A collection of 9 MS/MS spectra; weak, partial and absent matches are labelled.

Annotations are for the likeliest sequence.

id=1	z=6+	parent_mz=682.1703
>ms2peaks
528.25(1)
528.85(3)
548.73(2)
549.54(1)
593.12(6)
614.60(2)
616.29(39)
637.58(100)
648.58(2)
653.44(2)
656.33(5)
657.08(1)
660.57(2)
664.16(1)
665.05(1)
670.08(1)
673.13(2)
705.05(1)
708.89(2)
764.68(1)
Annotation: none
First choice: not identified
Precursor neutral mass: 4086.978 Da

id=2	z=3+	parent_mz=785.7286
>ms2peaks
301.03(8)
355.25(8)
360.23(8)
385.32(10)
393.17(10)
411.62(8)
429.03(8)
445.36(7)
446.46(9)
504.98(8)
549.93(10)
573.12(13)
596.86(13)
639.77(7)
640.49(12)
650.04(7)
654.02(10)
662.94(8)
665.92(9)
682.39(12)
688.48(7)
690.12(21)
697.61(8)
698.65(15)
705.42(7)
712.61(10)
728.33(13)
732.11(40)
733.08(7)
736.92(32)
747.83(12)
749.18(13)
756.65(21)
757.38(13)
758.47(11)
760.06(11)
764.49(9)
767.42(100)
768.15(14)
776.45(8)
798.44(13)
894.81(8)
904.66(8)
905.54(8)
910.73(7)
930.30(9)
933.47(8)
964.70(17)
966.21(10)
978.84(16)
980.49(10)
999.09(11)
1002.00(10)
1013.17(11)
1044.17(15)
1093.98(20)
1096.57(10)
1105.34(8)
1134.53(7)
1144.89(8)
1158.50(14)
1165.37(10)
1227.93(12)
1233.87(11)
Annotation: none
First choice: unassigned
Precursor neutral mass: 2354.164 Da

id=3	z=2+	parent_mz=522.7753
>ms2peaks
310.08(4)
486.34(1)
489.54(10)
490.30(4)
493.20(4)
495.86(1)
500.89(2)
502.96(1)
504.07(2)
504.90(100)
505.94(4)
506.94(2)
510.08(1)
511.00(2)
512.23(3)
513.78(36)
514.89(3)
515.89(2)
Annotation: none
First choice: unidentified
Precursor neutral mass: 1043.536 Da

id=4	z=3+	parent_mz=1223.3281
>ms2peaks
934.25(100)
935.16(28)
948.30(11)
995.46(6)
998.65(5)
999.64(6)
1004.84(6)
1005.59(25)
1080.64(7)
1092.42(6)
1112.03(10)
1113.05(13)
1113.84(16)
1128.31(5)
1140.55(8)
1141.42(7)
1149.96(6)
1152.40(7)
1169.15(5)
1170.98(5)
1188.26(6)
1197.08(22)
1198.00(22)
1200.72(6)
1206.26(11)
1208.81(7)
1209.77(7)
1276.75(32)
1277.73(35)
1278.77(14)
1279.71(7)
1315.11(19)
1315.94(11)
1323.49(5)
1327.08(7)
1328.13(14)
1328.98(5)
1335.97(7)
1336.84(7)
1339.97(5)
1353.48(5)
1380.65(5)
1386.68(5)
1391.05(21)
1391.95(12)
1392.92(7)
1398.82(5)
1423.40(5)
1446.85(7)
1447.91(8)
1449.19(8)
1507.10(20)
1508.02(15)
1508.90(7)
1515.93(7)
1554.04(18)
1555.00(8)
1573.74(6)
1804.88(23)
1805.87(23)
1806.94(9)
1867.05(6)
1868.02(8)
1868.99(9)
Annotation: 1277.73: a13; 1276.75: y12; 1005.59: y9-H2O; 1197.08: b24(2+); 1112.03: b22(2+); 1447.91: b15; 1335.97: y26(2+); 1446.85: y14; 1080.64: y10; 1208.81: b12; 998.65: b10; 1323.49: b27(2+)
First choice: AVSEALLSKVPIPAAQVYAIAEGLPVGQAATQYEGR, 70% / anything else, 30%
Precursor neutral mass: 3666.962 Da

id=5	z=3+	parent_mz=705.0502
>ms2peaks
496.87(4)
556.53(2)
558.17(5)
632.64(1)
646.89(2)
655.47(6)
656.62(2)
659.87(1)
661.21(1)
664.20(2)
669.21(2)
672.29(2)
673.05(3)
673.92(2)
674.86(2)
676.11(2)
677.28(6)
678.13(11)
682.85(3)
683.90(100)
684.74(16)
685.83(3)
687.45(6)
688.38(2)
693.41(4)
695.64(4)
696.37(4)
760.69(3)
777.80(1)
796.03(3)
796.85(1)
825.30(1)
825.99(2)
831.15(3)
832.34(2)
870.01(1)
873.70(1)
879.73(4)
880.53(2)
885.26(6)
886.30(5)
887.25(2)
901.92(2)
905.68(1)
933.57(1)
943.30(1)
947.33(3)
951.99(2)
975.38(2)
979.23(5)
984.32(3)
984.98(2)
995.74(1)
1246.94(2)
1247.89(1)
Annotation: 655.47: b13(2+); 979.23: y20(2+); 760.69: b15(2+); 984.32: b20(2+); 796.03: b16(2+)
First choice: RPSAPPRPAGPPQPIAM[Oxidation]AGTK, 45% / anything else, 55%
Precursor neutral mass: 2112.129 Da

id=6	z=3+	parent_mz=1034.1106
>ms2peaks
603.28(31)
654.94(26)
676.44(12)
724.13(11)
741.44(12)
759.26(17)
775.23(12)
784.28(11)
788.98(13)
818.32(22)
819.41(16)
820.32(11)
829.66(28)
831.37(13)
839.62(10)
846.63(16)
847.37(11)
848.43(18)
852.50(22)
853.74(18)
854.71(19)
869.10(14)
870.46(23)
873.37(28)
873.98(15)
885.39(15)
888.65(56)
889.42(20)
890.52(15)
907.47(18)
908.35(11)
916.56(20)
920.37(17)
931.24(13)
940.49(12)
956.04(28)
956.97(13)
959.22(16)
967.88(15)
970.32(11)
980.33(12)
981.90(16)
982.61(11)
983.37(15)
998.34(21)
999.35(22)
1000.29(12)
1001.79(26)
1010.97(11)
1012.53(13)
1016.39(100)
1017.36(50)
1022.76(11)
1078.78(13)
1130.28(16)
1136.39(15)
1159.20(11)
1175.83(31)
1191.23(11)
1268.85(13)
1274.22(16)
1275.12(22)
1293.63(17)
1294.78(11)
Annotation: none
First choice: no peptide assigned
Precursor neutral mass: 3099.310 Da

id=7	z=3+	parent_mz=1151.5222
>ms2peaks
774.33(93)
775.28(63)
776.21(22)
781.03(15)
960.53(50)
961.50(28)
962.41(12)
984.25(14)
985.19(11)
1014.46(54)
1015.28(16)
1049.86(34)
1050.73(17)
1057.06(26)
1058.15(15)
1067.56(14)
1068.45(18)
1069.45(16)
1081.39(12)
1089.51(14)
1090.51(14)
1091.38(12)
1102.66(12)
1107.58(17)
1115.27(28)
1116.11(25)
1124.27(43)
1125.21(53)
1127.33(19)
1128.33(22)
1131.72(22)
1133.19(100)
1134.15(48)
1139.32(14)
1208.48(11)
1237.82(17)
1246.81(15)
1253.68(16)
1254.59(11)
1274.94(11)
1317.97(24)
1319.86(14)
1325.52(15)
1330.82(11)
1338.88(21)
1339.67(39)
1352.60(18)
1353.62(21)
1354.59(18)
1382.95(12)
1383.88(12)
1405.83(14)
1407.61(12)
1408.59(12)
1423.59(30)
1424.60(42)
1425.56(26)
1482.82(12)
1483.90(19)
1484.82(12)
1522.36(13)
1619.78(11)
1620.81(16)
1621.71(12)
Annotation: none
First choice: unknown
Precursor neutral mass: 3451.545 Da

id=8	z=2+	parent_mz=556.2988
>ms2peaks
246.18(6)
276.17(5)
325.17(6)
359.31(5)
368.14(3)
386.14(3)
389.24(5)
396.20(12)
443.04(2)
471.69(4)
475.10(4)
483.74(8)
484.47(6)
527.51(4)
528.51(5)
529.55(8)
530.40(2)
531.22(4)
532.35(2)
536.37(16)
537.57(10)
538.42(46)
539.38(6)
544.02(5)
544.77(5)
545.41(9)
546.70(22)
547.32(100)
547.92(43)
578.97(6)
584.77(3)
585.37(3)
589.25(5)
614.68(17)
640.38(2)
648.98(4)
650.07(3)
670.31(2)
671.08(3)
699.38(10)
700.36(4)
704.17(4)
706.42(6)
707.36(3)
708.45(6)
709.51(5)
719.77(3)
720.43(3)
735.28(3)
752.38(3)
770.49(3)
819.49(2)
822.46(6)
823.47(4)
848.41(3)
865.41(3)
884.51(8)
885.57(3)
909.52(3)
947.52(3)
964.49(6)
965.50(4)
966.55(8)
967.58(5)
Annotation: 547.32: parent-H2O(2+); 536.37: y4; 396.20: b4-NH3; 699.38: y5; 884.51: y7; 966.55: y8-NH3; 325.17: b3-NH3; 706.42: b6-NH3; 389.24: y3; 967.58: y8-NH3 M+1; 276.17: y2; 700.36: y5 M+1; 885.57: y7 M+1; 752.38: y6-H2O; 707.36: b6-NH3 M+1; 770.49: y6; 819.49: b7-NH3
First choice: QVNAYFITR, 85% / anything else, 15%
Modified residues: none
Cleavages seen: 6 of 8
Precursor neutral mass: 1110.583 Da

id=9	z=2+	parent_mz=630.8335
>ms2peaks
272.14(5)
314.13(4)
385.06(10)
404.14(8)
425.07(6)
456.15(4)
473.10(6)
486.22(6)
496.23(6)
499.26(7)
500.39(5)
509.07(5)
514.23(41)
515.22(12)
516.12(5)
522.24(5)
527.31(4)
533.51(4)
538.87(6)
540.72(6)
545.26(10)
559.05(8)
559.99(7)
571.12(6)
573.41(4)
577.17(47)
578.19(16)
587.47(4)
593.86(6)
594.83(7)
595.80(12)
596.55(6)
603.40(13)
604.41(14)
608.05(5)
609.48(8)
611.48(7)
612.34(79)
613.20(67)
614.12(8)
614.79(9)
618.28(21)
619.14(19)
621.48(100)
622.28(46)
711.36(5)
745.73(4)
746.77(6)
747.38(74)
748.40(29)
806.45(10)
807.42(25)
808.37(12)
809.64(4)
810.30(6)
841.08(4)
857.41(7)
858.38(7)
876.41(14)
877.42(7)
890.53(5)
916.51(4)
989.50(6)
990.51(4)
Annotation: 621.48: parent-H2O(2+); 747.38: y6; 514.23: b5; 748.40: y6 M+1; 876.41: y7; 595.80: y10(2+); 515.22: b5 M+1; 385.06: b4; 404.14: y3; 857.41: b8; 877.42: y7 M+1; 496.23: b5-H2O; 989.50: y8; 272.14: b3; 990.51: y8 M+1
First choice: AAELEPFVQTR, 90%
Modified residues: none
Cleavages seen: 5 of 10
Precursor neutral mass: 1259.652 Da

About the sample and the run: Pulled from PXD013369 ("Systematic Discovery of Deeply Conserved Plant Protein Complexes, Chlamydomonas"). The sample was sourced from Chlamydomonas reinhardtii. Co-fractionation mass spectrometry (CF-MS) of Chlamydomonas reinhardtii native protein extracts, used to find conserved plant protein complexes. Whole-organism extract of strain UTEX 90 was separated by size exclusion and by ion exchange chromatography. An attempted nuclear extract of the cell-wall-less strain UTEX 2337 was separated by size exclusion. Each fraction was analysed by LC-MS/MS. Protease for the digest: trypsin. Fragment tolerance: 0.5 m/z.